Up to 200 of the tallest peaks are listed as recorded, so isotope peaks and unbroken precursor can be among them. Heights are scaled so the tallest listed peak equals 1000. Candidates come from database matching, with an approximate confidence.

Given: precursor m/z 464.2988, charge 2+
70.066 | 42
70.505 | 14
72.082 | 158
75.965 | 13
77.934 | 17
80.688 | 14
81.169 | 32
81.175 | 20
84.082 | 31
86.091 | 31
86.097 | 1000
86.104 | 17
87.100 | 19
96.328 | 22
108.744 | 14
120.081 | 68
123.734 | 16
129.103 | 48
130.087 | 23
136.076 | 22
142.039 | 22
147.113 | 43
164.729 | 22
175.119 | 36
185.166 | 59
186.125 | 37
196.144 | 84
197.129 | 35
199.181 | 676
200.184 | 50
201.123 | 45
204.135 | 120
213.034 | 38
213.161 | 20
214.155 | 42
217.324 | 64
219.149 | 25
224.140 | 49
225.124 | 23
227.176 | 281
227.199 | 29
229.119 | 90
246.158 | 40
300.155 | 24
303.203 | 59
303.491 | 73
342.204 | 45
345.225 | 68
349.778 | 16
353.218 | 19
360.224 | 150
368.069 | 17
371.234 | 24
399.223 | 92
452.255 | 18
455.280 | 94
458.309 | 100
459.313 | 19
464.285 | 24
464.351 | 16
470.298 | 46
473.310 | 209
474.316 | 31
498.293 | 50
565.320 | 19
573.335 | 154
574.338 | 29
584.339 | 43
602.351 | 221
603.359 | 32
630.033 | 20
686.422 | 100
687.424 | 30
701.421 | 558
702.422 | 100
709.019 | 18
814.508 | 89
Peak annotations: 72.08: imm. V, 84.08: imm. K-NH3, 86.10: imm. L/I, 87.10: imm. L/I+i, 129.10: y1-H2O, 130.09: y1-NH3, 147.11: y1, 185.17: internal LV-CO, 186.13: y2-H2O, 199.18: a2, 200.18: a2+i, 201.12: internal VE-CO, 204.14: y2, 213.16: internal LV, 227.18: b2, 229.12: internal VE, 300.16: internal ELG, 303.20: y3, 342.20: internal LVE, 360.22: y4, 399.22: internal VELG, 473.31: y5, 474.32: y5+i, 584.34: y6-H2O, 602.35: y6, 603.36: y6+i, 701.42: y7, 702.42: y7+i, 814.51: y8
Shortlist:
#1 LLVELGVGK (confident, 99%)
Mass error: +3.2 ppm
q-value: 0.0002
Source protein: Ribonucleoside-diphosphate reductase subunit M2 (RnrS, P48592)
Species: Drosophila melanogaster

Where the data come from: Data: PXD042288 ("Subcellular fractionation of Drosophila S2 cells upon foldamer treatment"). Material from Drosophila melanogaster was analysed. The study examines how synthetic foldamers that mimic double-stranded DNA affect the chromatin-bound proteome, with a focus on interference with the origin recognition complex. Drosophila cells were grown with 10 µM foldamer or without foldamer for 48 h, then separated into subcellular fractions for proteomic comparison. Conditions of this sample: material: cultured cells; medium: Schneider's Drosophila medium; time: 48 h. The sample was digested using trypsin. The peptide ions were fragmented by HCD; the mass spectrometer was Q Exactive HF.